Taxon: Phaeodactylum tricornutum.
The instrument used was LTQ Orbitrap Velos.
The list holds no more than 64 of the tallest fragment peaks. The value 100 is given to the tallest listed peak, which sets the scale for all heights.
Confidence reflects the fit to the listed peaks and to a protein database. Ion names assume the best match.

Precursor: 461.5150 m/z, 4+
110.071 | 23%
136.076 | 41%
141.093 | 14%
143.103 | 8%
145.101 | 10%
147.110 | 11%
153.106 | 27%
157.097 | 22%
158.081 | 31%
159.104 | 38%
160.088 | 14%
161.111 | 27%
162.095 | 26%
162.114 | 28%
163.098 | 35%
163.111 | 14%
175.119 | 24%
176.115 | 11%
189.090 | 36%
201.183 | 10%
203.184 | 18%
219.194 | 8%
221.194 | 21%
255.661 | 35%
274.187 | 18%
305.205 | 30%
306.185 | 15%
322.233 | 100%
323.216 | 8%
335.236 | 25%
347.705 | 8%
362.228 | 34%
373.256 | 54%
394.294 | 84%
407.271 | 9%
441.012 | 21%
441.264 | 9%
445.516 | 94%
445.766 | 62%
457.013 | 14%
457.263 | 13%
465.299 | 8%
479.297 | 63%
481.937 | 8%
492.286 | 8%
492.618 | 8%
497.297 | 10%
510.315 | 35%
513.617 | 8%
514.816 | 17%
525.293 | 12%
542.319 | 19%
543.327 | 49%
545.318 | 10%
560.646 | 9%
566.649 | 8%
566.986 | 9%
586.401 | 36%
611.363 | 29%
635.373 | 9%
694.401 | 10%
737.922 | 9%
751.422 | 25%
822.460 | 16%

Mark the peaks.
175.119 (y1 +R) | 274.187 (y2 +V) | 373.256 (y3 +V) | 510.315 (y4 +H) | 255.661 (y4^2) | 611.363 (y5 +T) | 306.185 (y5^2) | 525.293 (b2 +[iTRAQ8plex]-GY) | 479.297 (b3^2 +K[iTRAQ8plex]) | 514.816 (b4^2 +A) | 543.327 (b5^2 +G) | 694.401 (y6-CH4SO) | 751.422 (y7-CH4SO) | 822.460 (y8-CH4SO) | 497.297 (a2) | 445.516 (precursor-CH4SO^4) | 457.013 (precursor-H2O^4) | 457.263 (precursor-NH3^4) | 110.071 (imm H) | 136.076 (imm Y) | 445.766 (precursor-CH4SO^4 iso1)

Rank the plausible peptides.
1) [iTRAQ8plex]-GYK[iTRAQ8plex]AGM[Oxidation]THVVR - 99%

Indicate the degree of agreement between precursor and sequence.
The theoretical m/z is 461.5172, which gives an error of -4.7 ppm.

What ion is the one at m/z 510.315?
The peak at m/z 510.315 is y4: the last 4 residues (HVVR), charge 1+.